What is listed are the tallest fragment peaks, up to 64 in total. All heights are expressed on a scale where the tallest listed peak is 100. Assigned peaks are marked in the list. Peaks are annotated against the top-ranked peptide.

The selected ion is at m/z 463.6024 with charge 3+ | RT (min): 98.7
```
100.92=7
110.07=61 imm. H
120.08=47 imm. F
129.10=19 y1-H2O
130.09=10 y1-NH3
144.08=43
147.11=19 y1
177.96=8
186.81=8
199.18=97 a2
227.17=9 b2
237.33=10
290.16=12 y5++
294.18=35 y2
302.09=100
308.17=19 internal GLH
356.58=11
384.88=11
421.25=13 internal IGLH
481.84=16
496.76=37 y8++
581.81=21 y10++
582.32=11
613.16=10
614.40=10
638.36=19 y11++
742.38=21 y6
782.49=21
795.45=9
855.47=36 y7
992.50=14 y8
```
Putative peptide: LIGLHLYDGLFK (confident, 99%)
Modified residues: none; Monoisotopic mass: 1387.7864 Da; Mass error: -0.7 ppm; Share of listed intensity explained: 64%; Backbone bonds with an ion: 8 of 11; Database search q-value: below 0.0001; Precursor neutral mass: 1387.785 Da

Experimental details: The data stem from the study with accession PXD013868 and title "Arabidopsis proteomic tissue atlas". The sample was sourced from Arabidopsis thaliana. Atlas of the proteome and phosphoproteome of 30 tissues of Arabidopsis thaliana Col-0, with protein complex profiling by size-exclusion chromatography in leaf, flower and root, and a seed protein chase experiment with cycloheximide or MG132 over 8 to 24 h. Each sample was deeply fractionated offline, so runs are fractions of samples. Conditions of this sample: strain: Columbia-0; genotype: wild type. The protease used was trypsin. Fragmentation was carried out by HCD, with Q Exactive HF as the instrument.